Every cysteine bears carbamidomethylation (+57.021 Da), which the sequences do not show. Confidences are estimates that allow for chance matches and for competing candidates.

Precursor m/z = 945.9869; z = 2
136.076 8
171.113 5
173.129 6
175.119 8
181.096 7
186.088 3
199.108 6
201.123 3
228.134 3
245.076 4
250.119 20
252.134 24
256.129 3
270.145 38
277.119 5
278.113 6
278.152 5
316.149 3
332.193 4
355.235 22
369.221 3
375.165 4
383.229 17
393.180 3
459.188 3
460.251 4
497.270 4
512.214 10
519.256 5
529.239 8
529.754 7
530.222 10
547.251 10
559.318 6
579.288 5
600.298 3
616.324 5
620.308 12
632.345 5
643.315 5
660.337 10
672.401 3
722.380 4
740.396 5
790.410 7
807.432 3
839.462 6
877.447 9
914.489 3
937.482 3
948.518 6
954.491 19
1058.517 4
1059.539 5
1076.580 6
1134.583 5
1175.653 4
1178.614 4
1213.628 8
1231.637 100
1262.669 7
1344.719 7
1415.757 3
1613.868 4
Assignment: NYPTAIPGTVSGLGAVDMK
ID confidence: 99%
Theoretical neutral mass: 1889.9557 Da
Mass error: +1.9 ppm
Explained intensity: 71%
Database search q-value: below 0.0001
Protein: Succinyl-diaminopimelate desuccinylase (dapE-like, Q0RGT7)
Position in protein: 97-115
Organism: Frankia alni
Observed mass: 1889.959 Da
Order not shown by the fragments: N1-Y2, G8-V10, G12-L13, G14-V16, M18-K19
Peak annotations: 278.152 y2, 393.180 y3, 620.308 y6, 790.410 y8, 877.447 y9, 1134.583 y12, 1231.637 y13, 616.324 y13++, 1344.719 y14, 1415.757 y15, 1613.868 y17, 807.432 y17++, 278.113 b2, 375.165 b3, 547.251 b5, 660.337 b6, 1059.539 y11-H2O, 1213.628 y13-H2O, 459.188 b4-NH3, 529.239 b5-H2O, 530.222 b5-NH3, 643.315 b6-NH3, 250.119 a2, 519.256 a5, 632.345 a6, 937.482 prec-NH3++, 171.113 int GL, 173.129 int TV-CO, 181.096 int PT-H2O, 199.108 int PT, 201.123 int TV, 228.134 int GLG, 252.134 int PTA-H2O, 256.129 int PGT, 270.145 int PTA, 383.229 int PTAI, 136.076 Y immonium

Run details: Sample: Frankia alni ACN14a. Recorded for this sample: strain: ACN14a. The proteins were cleaved with trypsin. Instrument: Q Exactive.